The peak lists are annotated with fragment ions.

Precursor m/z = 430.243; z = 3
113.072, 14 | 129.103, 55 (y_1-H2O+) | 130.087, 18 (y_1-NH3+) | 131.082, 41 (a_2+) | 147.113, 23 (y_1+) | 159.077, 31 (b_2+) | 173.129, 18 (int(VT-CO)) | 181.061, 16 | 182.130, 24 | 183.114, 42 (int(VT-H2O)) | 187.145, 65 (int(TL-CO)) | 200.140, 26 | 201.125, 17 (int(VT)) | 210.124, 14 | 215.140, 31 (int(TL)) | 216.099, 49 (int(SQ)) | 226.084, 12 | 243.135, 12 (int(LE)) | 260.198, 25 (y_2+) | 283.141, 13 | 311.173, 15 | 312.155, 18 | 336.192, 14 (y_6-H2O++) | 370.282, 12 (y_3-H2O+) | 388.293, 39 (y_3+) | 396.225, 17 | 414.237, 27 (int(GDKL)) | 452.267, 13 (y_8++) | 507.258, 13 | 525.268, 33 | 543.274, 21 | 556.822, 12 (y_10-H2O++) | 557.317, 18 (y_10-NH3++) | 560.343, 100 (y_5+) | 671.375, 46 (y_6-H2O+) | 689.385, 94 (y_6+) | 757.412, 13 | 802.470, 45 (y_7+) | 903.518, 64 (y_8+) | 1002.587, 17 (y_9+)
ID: ASQVTLEGDKLK
P(correct): 99%
Other candidates: none
PTMs: none | Molecular formula: C55H97N15O20 | Monoisotopic mass: 1287.7034 Da | Intensity explained: 79% | Cleavages seen: 9 of 11 | Protein: Electron transfer flavoprotein subunit beta (ETFB, P38117) | Residues: 150-161 | Neutral mass: 1287.707 Da | Order not fixed by the main ion series: A1-S2, G8-D9

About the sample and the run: The sample analysed here came from Homo sapiens. Which fragmentation method? HCD.